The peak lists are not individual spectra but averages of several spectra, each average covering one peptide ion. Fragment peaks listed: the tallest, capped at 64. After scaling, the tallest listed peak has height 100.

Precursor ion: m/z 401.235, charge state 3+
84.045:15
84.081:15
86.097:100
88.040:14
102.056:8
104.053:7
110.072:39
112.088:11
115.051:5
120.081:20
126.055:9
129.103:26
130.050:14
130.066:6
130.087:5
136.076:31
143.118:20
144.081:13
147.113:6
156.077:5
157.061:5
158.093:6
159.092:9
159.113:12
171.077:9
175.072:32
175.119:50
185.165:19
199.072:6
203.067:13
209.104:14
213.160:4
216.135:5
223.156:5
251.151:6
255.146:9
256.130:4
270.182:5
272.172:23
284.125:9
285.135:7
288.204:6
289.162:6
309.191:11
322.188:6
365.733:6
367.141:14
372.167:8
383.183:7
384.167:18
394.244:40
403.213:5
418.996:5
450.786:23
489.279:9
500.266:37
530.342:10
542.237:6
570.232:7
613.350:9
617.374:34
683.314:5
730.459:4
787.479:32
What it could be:
- DSVIGLSKINR, 0.99
Calculated mass: 1200.6826 Da | Explained intensity: 48% | Cleavages seen: 8 of 10 | Source protein: GTP cyclohydrolase 1 (folE, P0A6T5) | Taxon: Escherichia coli | Order taken from the database: D1-S2, K8-I9
Identified fragments: 86.10 [imm(L/I)], 175.12 [y(1)], 394.24 [y(7)++], 617.37 [y(5)], 787.48 [y(7)], 175.07 [a(2)], 450.79 [y(8)++], 185.17 [VI-CO internal], 84.08 [imm(K-NH3)], 88.04 [a(1)], 203.07 [b(2)], 112.09 [imm(R-NH3)], 309.19 [y(5)++], 530.34 [y(4)], 284.13 [b(3)-H2O], 289.16 [y(2)], 158.09 [y(1)-NH3], 365.73 [y(6)++], 216.14 [SK internal], 270.18 [VIG internal], 213.16 [VI internal], 730.46 [y(6)]

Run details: Source species: Escherichia coli. MS2 fragmentation method: HCD.